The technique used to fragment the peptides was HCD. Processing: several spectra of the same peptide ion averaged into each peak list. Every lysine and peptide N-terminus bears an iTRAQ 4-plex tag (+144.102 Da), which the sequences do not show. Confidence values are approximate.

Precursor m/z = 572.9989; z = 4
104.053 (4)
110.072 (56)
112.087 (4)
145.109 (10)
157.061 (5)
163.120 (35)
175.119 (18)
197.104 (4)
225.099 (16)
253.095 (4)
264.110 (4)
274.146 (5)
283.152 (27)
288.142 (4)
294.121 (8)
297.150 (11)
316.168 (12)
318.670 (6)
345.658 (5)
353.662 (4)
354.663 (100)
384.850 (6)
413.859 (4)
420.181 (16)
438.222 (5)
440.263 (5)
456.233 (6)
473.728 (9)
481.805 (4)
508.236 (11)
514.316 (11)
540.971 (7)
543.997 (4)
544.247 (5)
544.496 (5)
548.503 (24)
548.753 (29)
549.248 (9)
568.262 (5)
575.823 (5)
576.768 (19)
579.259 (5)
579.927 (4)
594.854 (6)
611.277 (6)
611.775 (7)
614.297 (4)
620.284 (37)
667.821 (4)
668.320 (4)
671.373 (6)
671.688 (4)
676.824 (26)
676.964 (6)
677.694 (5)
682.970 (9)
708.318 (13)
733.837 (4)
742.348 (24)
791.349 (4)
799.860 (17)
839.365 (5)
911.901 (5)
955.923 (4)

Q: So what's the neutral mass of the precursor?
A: 2287.966 Da [(m/z − 1.00728) × 4].

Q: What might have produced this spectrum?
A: HSSHDMLSHS[Phospho]WEGNRER
Posterior probability: 0.95

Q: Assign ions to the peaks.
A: 175.119 y1 +R | 316.168 y5++ | 473.728 y7++ +WE | 456.233 b3 +HSS | 297.150 b4++ +H | 708.318 b5 +D | 354.663 b5++ | 839.365 b6 +M | 420.181 b6++ | 614.297 y5-NH3 | 508.236 y8-H3PO4++ | 576.768 y9-H3PO4++ | 620.284 y10-H3PO4++ | 676.824 y11-H3PO4++ | 799.860 y13-H3PO4++ | 911.901 y15-H3PO4++ | 438.222 b3-H2O | 288.142 b4-H2O++ | 345.658 b5-H2O++ | 548.503 prec-H3PO4++++ | 197.104 internal-SH-CO | 225.099 internal-SH | 253.095 internal-HD | 104.053 imm. M | 110.072 imm. H | 112.087 imm. R-NH3 | 145.109 intact tag | 548.753 prec-H3PO4++++ isotope